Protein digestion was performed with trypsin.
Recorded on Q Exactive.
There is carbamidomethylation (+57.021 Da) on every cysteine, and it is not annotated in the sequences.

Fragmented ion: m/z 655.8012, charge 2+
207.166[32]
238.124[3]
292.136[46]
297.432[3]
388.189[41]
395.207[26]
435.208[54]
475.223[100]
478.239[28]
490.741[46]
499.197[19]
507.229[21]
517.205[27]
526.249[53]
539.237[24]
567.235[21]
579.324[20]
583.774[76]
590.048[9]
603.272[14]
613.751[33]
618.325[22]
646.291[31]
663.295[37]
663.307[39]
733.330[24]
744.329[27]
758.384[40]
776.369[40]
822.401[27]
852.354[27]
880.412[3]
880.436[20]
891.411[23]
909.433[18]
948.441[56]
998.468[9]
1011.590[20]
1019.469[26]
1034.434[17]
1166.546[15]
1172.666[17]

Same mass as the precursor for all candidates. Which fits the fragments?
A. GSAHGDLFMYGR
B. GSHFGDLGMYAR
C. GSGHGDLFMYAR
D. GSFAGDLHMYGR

Option D: GSFAGDLHMYGR.

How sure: 0.99
Identified fragments: 395.207 (y3), 517.205 (b6-H2O), 526.249 (y4), 583.774 (y10^2+), 663.307 (y5), 891.411 (y7), 948.441 (y8), 1019.469 (y9), 1166.546 (y10)